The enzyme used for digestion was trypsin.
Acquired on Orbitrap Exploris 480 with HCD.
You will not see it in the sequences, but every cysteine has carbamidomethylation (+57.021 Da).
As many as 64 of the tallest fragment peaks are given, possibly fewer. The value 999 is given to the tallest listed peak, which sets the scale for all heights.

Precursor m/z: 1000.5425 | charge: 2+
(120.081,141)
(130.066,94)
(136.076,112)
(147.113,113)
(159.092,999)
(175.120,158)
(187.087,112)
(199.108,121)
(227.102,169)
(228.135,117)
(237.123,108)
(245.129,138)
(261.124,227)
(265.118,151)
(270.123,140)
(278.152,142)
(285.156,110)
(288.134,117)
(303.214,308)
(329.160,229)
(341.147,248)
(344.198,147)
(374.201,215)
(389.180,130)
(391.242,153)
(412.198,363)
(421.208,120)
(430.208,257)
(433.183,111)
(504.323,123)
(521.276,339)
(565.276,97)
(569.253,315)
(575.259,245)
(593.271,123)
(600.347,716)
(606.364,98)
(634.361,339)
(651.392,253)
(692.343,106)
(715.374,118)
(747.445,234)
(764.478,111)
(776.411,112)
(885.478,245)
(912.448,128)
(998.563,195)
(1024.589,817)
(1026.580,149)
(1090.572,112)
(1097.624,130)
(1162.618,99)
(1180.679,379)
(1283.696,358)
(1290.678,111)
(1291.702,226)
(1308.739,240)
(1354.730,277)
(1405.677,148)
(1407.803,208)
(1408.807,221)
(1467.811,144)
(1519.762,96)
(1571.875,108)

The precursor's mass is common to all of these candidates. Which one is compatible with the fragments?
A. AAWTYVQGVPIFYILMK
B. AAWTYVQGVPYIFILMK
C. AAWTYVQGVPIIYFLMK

Option B. b and y ions that find a matching peak: 12 for A, 14 for B and 11 for C.

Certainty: 99%
Ions assigned: 120.081 = F immonium; 136.076 = Y immonium; 147.113 = y(1); 159.092 = W immonium; 228.135 = internal VQ; 237.123 = internal TY-28; 261.124 = y(2)-17; 265.118 = internal TY; 270.123 = internal WT-18; 278.152 = y(2); 285.156 = internal VQG; 288.134 = internal WT; 329.160 = b(3); 391.242 = y(3); 412.198 = b(4)-18; 430.208 = b(4); 504.323 = y(4); 521.276 = internal PYIF; 565.276 = a(5); 575.259 = b(5)-18; 593.271 = b(5); 634.361 = y(5)-17; 651.392 = y(5); 692.343 = b(6); 747.445 = y(6)-17; 764.478 = y(6); 1024.589 = y(8); 1180.679 = y(10); 1291.702 = y(11)-17; 1308.739 = y(11); 1407.803 = y(12); 1408.807 = y(12) isotope